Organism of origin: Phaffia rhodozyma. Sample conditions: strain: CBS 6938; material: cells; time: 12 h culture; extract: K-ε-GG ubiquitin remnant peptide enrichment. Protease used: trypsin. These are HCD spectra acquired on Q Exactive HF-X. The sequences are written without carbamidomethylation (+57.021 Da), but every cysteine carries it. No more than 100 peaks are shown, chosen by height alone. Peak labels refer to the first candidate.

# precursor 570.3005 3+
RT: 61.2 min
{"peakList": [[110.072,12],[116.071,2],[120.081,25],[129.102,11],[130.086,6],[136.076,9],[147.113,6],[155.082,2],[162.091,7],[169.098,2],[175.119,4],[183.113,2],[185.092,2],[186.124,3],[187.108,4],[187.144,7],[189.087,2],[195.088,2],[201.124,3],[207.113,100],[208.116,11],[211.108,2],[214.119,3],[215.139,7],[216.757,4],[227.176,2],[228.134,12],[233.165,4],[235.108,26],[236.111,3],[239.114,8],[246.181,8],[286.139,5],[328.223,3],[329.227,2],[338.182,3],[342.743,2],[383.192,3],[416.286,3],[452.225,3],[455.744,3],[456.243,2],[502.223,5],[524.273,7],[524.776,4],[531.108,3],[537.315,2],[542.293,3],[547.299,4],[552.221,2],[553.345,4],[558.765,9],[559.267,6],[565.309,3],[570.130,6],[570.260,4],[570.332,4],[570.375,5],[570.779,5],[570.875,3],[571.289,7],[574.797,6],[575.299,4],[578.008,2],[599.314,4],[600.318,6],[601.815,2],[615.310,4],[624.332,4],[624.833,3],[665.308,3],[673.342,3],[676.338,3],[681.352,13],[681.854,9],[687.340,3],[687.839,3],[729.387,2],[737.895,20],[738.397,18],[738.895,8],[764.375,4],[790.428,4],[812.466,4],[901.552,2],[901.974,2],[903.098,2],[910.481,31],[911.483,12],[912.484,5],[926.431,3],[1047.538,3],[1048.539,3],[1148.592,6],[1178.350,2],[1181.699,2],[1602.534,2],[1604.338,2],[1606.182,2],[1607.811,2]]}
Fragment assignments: y1 +K at 147.11 | y2 +V at 246.18 | y4 +GI at 416.29 | y5 +H at 553.35 | y8 +PME at 910.48 | y8++ at 455.74 | y9 +H at 1047.54 | y9++ at 524.27 | y10 +T at 1148.59 | y10++ at 574.80 | y11++ +V at 624.33 | y12++ +N at 681.35 | y13++ +L at 737.90 | b2 +SF at 235.11 | y1-H2O at 129.10 | y1-NH3 at 130.09 | y13-NH3++ at 729.39 | a2 at 207.11 | internal-VT-H2O at 183.11 | internal-NV-CO at 186.12 | internal-HG at 195.09 | internal-VT at 201.12 | internal-NV at 214.12 | internal-LN at 228.13 | internal-TH at 239.11 | internal-VTH at 338.18 | internal-NVTH at 452.23 | internal-PMEHG at 552.22 | internal-PMEHGI at 665.31 | immonium H at 110.07 | immonium F at 120.08 | a2 13C at 208.12 | b2 13C at 236.11 | y8++ 13C at 456.24 | y9++ 13C at 524.78 | y10++ 13C at 575.30 | y11++ 13C at 624.83 | y12++ 13C at 681.85 | y13++ 13C at 738.40 | y13++ 13C2 at 738.90 | y8 13C at 911.48 | y8 13C2 at 912.48 | y9 13C at 1048.54
Interpretation: SFLNVTHPMEHGIVK
How sure: 0.99
Modifications: none | Elemental formula: C77H121N21O21S | Precursor error: +1.8 ppm | Explained intensity: 67% | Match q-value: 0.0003 | Protein: Actin actin-like protein (A0A0F7SJY3) | Species: Phaffia rhodozyma | Neutral mass: 1707.880 Da